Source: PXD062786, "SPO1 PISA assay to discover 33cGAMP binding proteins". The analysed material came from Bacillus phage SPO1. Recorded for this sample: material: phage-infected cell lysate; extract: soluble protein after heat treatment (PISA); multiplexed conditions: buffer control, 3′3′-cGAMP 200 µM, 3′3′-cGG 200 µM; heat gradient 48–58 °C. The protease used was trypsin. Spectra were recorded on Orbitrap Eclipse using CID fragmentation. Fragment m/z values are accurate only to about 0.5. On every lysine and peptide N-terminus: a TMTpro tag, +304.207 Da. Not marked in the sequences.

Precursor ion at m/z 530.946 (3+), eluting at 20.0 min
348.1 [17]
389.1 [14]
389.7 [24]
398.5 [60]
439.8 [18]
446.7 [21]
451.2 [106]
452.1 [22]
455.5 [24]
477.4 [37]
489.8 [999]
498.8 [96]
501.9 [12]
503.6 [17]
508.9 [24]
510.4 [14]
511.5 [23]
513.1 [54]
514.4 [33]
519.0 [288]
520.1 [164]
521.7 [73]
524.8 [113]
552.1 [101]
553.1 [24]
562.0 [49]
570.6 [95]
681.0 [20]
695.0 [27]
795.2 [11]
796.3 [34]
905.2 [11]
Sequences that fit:
1) M[Oxidation]DQTNETK (prob. 99%)
Chemical formula: C53[13C]14H113N13[15N]4O24S
Matched intensity: 21%
Order not fixed by the main ion series: M1-Q3
Fragment annotation:
348.1 [17] none
389.1 [14] none
389.7 [24] none
398.5 [60] none
439.8 [18] none
446.7 [21] b5-H2O(2+)
451.2 [106] y1
452.1 [22] none
455.5 [24] b5(2+)
477.4 [37] none
489.8 [999] none
498.8 [96] none
501.9 [12] none
503.6 [17] none
508.9 [24] none
510.4 [14] none
511.5 [23] none
513.1 [54] none
514.4 [33] none
519.0 [288] none
520.1 [164] none
521.7 [73] none
524.8 [113] precursor-H2O(3+)
552.1 [101] y2
553.1 [24] y2 M+1
562.0 [49] none
570.6 [95] b7(2+) or y7(2+)
681.0 [20] none
695.0 [27] b3
795.2 [11] none
796.3 [34] b4
905.2 [11] none